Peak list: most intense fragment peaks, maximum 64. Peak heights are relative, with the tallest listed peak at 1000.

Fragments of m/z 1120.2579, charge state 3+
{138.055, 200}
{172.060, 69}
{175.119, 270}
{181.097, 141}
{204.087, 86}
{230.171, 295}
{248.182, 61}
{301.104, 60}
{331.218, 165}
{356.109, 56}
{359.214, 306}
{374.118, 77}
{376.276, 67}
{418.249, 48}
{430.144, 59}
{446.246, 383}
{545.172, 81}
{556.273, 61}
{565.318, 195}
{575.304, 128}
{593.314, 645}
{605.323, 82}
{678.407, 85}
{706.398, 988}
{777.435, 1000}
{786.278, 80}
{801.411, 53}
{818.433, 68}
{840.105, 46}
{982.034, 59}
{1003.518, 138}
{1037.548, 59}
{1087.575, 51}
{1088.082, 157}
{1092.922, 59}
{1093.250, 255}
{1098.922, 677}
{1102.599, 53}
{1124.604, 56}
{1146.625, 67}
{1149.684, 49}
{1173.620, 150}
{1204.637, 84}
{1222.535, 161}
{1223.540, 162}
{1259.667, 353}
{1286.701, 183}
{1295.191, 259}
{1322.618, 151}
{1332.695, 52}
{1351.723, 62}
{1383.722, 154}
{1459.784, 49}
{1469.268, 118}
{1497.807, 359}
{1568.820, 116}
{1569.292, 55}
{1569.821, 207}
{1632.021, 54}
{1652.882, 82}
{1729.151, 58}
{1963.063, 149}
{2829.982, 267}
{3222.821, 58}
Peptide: [+229.1629]-ESFLAPSSGVQPTLAM[+15.9949]PNIAVGQNVTVTER (99%)
Mods: a TMT 6/10/11-plex tag on the N-terminus and oxidation on M16
Chemical formula: C143[13C]4H241N38[15N]O48S
Calculated mass: 3357.7441 Da
Bond coverage: 15 of 29
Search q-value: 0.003
Protein: Desmoglein-2 (DSG2, Q14126)
Organism: Homo sapiens
Precursor neutral mass: 3357.752 Da
What each peak is: 175.119 = y1; 230.171 = intact tag; 331.218 = a1; 359.214 = b1; 418.249 = a2; 446.246 = b2; 556.273 = internal PSSGVQ; 565.318 = a3; 575.304 = b3-H2O; 593.314 = b3; 605.323 = y5; 678.407 = a4; 706.398 = b4; 777.435 = b5; 801.411 = y7-NH3; 818.433 = y7; 1003.518 = y9; 1087.575 = b9-H2O; 1098.922 = parent-CH4SO^3+; 1102.599 = y10; 1173.620 = y11; 1204.637 = b10; 1286.701 = y12; 1332.695 = b11; 1351.723 = y27-CH4SO^2+; 1383.722 = y27^2+; 1497.807 = y14; 1963.063 = y19-CH4SO

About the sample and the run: Material from Homo sapiens was analysed. Experimental condition: material: lung tissue; clinical group: never-smoker lung adenocarcinoma without EGFR or ALK alteration; extract: tryptic peptides, high-pH reversed-phase fraction, global proteome; fraction: 24. The protease used was trypsin. The measurements used Q Exactive as the mass spectrometer and HCD for fragmentation.